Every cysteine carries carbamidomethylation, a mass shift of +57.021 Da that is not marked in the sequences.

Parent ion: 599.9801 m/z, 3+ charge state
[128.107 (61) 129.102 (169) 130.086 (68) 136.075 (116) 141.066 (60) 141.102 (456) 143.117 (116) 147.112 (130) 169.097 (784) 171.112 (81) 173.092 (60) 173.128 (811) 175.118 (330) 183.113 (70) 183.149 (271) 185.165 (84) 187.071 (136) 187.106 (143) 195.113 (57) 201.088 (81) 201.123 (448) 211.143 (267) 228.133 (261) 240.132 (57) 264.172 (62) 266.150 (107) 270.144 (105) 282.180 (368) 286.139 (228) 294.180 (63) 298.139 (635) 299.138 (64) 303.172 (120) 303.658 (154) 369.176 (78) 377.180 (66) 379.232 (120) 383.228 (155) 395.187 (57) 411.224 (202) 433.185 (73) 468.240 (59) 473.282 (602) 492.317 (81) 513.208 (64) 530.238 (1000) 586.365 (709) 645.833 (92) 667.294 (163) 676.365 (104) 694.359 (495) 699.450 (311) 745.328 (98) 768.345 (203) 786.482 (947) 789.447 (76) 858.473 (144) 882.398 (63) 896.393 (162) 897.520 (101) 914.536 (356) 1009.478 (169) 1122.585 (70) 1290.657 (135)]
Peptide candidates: unassigned
Precursor neutral mass: 1796.918 Da

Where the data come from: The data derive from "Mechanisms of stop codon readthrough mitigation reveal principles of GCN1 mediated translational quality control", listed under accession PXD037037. The study covers Caenorhabditis elegans and Homo sapiens. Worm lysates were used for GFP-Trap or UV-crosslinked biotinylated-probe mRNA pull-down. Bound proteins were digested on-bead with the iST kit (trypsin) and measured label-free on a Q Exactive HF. The protease here was trypsin. Measured on Q Exactive HF (HCD).